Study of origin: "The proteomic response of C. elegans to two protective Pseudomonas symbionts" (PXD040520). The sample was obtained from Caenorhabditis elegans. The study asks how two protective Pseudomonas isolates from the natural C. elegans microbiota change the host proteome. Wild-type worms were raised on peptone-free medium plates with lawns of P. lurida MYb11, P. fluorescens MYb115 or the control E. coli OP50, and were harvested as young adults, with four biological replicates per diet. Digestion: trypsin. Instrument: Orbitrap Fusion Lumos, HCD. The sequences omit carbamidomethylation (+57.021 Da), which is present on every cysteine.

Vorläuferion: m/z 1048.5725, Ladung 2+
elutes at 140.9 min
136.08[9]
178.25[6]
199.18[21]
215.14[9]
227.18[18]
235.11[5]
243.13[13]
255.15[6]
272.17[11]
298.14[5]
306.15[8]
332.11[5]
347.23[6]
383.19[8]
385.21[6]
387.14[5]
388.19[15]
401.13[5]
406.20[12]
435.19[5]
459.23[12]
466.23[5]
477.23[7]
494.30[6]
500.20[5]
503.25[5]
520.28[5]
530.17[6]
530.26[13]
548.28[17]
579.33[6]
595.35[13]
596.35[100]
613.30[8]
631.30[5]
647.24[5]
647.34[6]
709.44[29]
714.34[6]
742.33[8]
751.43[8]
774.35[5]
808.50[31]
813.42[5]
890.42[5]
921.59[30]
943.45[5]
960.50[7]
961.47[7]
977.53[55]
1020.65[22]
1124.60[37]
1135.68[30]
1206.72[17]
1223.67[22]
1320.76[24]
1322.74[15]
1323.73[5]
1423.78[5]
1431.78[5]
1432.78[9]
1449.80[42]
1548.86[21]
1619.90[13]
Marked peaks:
m/z 272.17: y2 +PR
m/z 596.35: y6
m/z 709.44: y7 +I
m/z 808.50: y8 +V
m/z 921.59: y9 +I
m/z 1020.65: y10 +V
m/z 1135.68: y11 +D
m/z 1206.72: y12 +A
m/z 1320.76: y13 +N
m/z 1449.80: y14 +E
m/z 1548.86: y15 +V
m/z 1619.90: y16 +A
m/z 243.13: b2 +EL
m/z 406.20: b3 +Y
m/z 477.23: b4 +A
m/z 548.28: b5 +A
m/z 647.34: b6 +V
m/z 890.42: b8 +EN
m/z 961.47: b9 +A
m/z 255.15: y2-NH3
m/z 579.33: y6-NH3
m/z 595.35: y12-NH3++
m/z 1431.78: y14-H2O
m/z 1432.78: y14-NH3
m/z 388.19: b3-H2O
m/z 459.23: b4-H2O
m/z 530.26: b5-H2O
m/z 943.45: b9-H2O
m/z 215.14: a2
m/z 520.28: a5
m/z 235.11: internal-YA
m/z 306.15: internal-YAA
m/z 136.08: imm. Y
Proposed sequence: ELYAAVENADVIVIPAGVPR
Probability correct: 0.99
Chemical formula: C95H154N24O29 | Error: -0.4 ppm | Bonds covered: 14 of 19 | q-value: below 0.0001 | Protein: Malate dehydrogenase, mitochondrial (mdh-2, O02640) | Precursor neutral mass: 2095.130 Da